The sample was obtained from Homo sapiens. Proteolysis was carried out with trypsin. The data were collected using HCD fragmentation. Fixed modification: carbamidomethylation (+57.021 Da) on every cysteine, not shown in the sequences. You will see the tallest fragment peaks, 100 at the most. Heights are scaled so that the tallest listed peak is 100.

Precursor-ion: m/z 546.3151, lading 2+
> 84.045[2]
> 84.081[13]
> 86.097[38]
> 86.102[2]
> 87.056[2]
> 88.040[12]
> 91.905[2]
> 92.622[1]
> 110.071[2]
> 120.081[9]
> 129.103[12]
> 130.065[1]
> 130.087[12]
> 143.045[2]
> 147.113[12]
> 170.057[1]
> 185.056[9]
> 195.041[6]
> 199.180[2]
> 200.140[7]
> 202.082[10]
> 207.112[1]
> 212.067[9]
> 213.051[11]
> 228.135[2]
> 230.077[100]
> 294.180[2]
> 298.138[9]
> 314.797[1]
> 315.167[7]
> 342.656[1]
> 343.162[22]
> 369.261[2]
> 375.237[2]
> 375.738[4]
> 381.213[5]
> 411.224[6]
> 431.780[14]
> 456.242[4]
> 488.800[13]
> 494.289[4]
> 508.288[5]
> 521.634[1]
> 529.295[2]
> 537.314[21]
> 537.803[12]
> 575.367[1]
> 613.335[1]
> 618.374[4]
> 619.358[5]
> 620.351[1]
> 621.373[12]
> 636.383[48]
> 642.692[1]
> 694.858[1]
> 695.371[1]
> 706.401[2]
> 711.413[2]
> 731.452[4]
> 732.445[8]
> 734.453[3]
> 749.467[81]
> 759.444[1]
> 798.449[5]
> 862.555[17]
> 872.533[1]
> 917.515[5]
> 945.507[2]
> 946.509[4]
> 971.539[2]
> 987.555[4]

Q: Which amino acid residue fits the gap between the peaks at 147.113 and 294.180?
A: That is a gap of 147.067, so it matches phenylalanine (F) (residue mass 147.068).

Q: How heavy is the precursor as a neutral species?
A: Neutral mass: 1090.616 Da; formula: (m/z − 1.00728) × 2.

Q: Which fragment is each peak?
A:
y_1 +K: 147.113
y_2 +F: 294.180
y_3 +S: 381.213
y_4 +R: 537.314
y_5 +V: 636.383
y_6 +L: 749.467
y_6(2+): 375.237
y_7 +I: 862.555
y_7(2+): 431.780
y_8(2+) +N: 488.800
b_2 +DN: 230.077
b_3 +I: 343.162
b_4 +L: 456.242
b_6 +VR: 711.413
b_7 +S: 798.449
b_8 +F: 945.507
y_1-H2O: 129.103
y_1-NH3: 130.087
y_5-H2O: 618.374
y_5-NH3: 619.358
y_6-H2O: 731.452
y_6-NH3: 732.445
b_2-H2O: 212.067
b_2-NH3: 213.051
a_1: 88.040
a_2: 202.082
a_3: 315.167
a_8: 917.515
parent-NH3(2+): 537.803
internal NI-CO: 200.140
internal NI: 228.135
internal LVR: 369.261
immonium K-NH3: 84.081
immonium L/I: 86.097
immonium N: 87.056
immonium F: 120.081

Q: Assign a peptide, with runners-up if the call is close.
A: DNILVRSFK, probability 99%

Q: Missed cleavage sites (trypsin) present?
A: The chain stayed uncut after R6, which makes 1.

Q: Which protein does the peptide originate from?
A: AT-rich interactive domain-containing protein 4B (ARID4B, Q4LE39), residues 210 to 218.

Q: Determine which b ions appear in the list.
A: b2, b3, b4, b6, b7 and b8.